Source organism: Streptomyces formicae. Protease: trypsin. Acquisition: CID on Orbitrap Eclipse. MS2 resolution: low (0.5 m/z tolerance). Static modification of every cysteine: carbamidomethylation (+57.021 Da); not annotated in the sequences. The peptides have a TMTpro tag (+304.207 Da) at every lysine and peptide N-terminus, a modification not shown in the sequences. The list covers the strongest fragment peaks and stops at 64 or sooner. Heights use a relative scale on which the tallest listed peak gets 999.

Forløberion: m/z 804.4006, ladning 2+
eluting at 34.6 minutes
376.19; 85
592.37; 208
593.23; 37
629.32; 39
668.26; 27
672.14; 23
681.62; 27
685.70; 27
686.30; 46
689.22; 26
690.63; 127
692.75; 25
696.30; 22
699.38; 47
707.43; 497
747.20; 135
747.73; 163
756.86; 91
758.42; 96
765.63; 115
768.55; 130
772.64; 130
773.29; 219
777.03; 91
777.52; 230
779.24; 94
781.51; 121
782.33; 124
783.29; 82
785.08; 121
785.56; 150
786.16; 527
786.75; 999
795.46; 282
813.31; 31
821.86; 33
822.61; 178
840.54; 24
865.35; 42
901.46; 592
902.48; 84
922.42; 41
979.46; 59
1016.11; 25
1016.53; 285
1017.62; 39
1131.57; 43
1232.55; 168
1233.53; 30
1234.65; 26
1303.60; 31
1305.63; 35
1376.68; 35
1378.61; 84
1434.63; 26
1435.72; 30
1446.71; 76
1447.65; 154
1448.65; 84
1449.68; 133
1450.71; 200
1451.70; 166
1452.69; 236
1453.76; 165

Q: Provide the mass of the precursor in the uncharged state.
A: Evaluating 2 × (m/z − 1.00728) gives 1606.787 Da.

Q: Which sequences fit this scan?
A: ATDDGTGGPSAAAGR
Estimated confidence: near certain, 99%
Other possibilities: n/a

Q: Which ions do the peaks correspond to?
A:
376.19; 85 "b1+"
592.37; 208 "b3+"
593.23; 37 "b3+ M+1"
629.32; 39 "y7+"
668.26; 27 "unassigned"
672.14; 23 "unassigned"
681.62; 27 "unassigned"
685.70; 27 "unassigned"
686.30; 46 "y8+"
689.22; 26 "unassigned"
690.63; 127 "unassigned"
692.75; 25 "unassigned"
696.30; 22 "unassigned"
699.38; 47 "unassigned"
707.43; 497 "b4+"
747.20; 135 "unassigned"
747.73; 163 "unassigned"
756.86; 91 "unassigned"
758.42; 96 "unassigned"
765.63; 115 "unassigned"
768.55; 130 "unassigned"
772.64; 130 "unassigned"
773.29; 219 "unassigned"
777.03; 91 "unassigned"
777.52; 230 "unassigned"
779.24; 94 "unassigned"
781.51; 121 "unassigned"
782.33; 124 "unassigned"
783.29; 82 "unassigned"
785.08; 121 "unassigned"
785.56; 150 "unassigned"
786.16; 527 "unassigned"
786.75; 999 "unassigned"
795.46; 282 "p-H2O++"
813.31; 31 "unassigned"
821.86; 33 "unassigned"
822.61; 178 "unassigned"
840.54; 24 "unassigned"
865.35; 42 "b6+"
901.46; 592 "y11+"
902.48; 84 "y11+ M+1"
922.42; 41 "b7+"
979.46; 59 "b8+"
1016.11; 25 "unassigned"
1016.53; 285 "y12+"
1017.62; 39 "y12+ M+1"
1131.57; 43 "y13+"
1232.55; 168 "y14+"
1233.53; 30 "y14+ M+1"
1234.65; 26 "b11+"
1303.60; 31 "unassigned"
1305.63; 35 "b12+"
1376.68; 35 "b13+"
1378.61; 84 "unassigned"
1434.63; 26 "unassigned"
1435.72; 30 "unassigned"
1446.71; 76 "unassigned"
1447.65; 154 "unassigned"
1448.65; 84 "unassigned"
1449.68; 133 "unassigned"
1450.71; 200 "unassigned"
1451.70; 166 "unassigned"
1452.69; 236 "unassigned"
1453.76; 165 "unassigned"